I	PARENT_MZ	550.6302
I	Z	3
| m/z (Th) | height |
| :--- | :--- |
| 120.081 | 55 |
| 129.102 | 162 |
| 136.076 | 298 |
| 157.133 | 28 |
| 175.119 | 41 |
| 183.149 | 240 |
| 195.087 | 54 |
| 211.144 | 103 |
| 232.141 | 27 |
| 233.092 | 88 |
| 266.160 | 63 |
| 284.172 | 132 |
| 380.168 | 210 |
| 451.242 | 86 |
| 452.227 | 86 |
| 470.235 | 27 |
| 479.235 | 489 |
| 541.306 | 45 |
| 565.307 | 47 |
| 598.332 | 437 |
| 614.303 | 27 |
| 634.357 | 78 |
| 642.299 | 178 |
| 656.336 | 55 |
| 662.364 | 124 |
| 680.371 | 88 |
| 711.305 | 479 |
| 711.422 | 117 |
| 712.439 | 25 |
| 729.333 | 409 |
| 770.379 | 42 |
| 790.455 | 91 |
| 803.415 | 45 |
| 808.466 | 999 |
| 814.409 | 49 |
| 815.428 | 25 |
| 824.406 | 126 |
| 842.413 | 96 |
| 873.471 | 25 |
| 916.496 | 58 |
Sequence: HGGQVYSIPLGGSLHK (confidence 99%)
Theoretical neutral mass: 1648.8685 Da
Precursor error: +0.1 ppm
Matched intensity: 75%
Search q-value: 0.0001
Protein: Proteasome subunit beta (BJF96_g6430, A0A2J8FPG5)
Residues: 136-151
Taxon: Verticillium dahliae
What each peak is: {"129.102": "y1-H2O", "136.076": "immonium Y", "183.149": "internal IP-CO", "195.087": "b2", "211.144": "internal IP", "266.160": "y2-H2O", "284.172": "y2", "380.168": "b4", "451.242": "a5", "470.235": "b9++", "479.235": "b5", "541.306": "y5", "598.332": "y6", "614.303": "a6", "642.299": "b6", "711.422": "y7", "729.333": "b7", "790.455": "y8-H2O", "808.466": "y8", "824.406": "b8-H2O", "842.413": "b8"}

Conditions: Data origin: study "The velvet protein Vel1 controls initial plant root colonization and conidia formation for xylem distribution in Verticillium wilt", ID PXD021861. Source organism: Verticillium dahliae JR2. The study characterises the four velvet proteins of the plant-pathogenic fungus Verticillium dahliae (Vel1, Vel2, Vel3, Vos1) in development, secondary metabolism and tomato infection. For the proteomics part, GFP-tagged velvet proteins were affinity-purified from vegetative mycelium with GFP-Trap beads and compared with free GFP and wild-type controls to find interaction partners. Proteins were cut into peptides with trypsin. The mass spectrometer used for acquisition was Q Exactive HF. Fragments with a clear isotope pattern were recalculated as singly charged ions.